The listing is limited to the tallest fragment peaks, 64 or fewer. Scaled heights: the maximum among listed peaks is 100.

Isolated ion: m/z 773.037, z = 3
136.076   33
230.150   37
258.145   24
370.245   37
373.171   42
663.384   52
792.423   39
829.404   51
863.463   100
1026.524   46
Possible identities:
1. (+57.02)-SLDLSGQAFDEAYAEFQQLK (confidence 0.35)
Observed mass: 2316.089 Da
Fragment matches:
immonium Y	136.08
a2+	230.15
b2+	258.15
y3-H2O+	370.25
b3+	373.17
y5+	663.38
y6+	792.42
b8+	829.40
y7+	863.46
y8+	1026.52

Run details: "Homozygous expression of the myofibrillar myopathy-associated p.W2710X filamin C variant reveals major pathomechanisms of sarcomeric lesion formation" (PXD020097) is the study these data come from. The material is from Mus musculus. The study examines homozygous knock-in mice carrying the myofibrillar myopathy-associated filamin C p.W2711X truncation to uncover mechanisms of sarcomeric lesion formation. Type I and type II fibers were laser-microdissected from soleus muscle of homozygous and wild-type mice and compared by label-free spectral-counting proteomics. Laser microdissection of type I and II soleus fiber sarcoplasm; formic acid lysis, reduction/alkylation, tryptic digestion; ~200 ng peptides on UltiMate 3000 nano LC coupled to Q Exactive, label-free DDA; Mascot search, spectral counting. Conditions of this sample: material: soleus muscle fiber sarcoplasm, laser-microdissected; extract: tryptic digest. Protease: trypsin. MS used: Q Exactive.